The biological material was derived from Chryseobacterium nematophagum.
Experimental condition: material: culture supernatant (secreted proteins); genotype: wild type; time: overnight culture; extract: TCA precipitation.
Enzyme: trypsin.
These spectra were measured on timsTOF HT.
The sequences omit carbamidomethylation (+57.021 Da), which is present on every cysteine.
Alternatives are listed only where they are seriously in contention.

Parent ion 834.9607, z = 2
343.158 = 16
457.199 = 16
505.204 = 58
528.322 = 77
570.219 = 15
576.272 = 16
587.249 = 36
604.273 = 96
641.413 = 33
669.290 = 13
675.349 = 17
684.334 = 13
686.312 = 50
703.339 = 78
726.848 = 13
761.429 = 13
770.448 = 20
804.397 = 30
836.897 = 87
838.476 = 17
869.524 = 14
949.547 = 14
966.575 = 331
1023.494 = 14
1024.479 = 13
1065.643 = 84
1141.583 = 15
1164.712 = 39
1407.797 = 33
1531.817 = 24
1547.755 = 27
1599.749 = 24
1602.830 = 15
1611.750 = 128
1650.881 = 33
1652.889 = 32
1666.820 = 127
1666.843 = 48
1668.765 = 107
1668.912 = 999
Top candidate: FNNEVVPVEIPQRK
Estimated confidence: very strong, 99%
Runners-up: none found
Elemental formula: C75H121N21O22; Mass error: +4.4 ppm; Intensity explained: 71%; Backbone bonds with an ion: 9 of 13; Measured neutral mass: 1667.907 Da; Order not shown by the fragments: N3-E4, P11-K14
What each peak is:
mz,ion
528.322,y_4+
641.413,y_5+
770.448,y_6+
869.524,y_7+
966.575,y_8+
1065.643,y_9+
1164.712,y_10+
1407.797,y_12+
761.429,y_13++
505.204,b_4+
604.273,b_5+
703.339,b_6+
1141.583,b_10+
949.547,y_8-NH3+
587.249,b_5-NH3+
686.312,b_6-NH3+
675.349,a_6+
1668.912,precursor+